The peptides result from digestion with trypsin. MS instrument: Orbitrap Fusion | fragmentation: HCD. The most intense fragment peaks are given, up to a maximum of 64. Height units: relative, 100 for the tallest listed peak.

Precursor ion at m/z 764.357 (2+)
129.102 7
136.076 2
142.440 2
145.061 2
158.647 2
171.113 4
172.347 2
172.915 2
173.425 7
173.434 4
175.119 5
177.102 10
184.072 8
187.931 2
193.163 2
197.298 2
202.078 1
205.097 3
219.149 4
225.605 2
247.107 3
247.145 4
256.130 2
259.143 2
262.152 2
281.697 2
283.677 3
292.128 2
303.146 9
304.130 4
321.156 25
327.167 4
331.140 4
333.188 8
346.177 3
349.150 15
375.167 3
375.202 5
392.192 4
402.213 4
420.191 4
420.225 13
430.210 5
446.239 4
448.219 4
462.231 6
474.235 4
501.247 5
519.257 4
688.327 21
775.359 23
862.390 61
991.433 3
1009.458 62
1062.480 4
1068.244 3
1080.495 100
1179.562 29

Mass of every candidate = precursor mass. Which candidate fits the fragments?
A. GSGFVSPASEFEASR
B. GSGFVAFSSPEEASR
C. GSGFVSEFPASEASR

Option B. Compare the matched b and y ions: 9 for A, 14 for B and 9 for C.

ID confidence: firm, 99%
Annotated peaks: y10+ 1080.495; y9+ 1009.458; y8+ 862.390; y11+ 1179.562; a4+ 321.156; y7+ 775.359; y6+ 688.327; b4+ 349.150; a5+ 420.225; int GF-CO 177.102; y3+ 333.188; b3-H2O+ 184.072; y4+ 462.231; b6-H2O+ 501.247; int GFVA 375.202; y1+ 175.119; b5-H2O+ 430.210; b4-H2O+ 331.140; y10-H2O+ 1062.480; b6+ 519.257; int VA 171.113; b5+ 448.219; int FV-CO 219.149; int FV 247.145; int GF 205.097; y2+ 262.152; int SGF 292.128; b2+ 145.061